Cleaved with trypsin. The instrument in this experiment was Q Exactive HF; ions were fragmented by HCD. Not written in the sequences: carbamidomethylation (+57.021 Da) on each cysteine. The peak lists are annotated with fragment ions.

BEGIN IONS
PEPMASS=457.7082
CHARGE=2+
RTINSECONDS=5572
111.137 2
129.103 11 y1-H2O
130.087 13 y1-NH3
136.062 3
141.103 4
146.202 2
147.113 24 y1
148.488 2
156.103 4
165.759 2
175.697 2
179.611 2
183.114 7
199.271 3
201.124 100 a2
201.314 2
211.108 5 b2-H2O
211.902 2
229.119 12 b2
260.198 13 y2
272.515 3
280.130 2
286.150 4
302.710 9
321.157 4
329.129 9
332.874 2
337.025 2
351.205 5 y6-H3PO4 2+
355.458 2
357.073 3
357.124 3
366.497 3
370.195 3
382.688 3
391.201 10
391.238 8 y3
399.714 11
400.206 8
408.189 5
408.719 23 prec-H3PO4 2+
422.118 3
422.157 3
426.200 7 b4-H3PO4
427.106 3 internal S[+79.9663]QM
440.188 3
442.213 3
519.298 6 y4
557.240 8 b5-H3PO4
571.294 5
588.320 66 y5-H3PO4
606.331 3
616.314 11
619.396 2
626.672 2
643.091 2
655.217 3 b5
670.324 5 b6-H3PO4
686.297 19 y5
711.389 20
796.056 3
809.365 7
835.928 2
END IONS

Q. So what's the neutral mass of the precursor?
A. Take the m/z, subtract 1.00728, multiply what remains by 2, and you get 913.402 Da.

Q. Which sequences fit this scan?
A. DLS[+79.9663]QMLK
Confidence in the match: 95%

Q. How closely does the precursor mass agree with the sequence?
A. The error is +4.2 ppm, given a calculated m/z of 457.7063.

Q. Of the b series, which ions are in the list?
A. b2 and b5.

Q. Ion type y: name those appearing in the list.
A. y1, y2, y3, y4 and y5.

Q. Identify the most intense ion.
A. The identity of the m/z 201.124 peak is a2: the first 2 residues (DL), charge 1+, minus CO.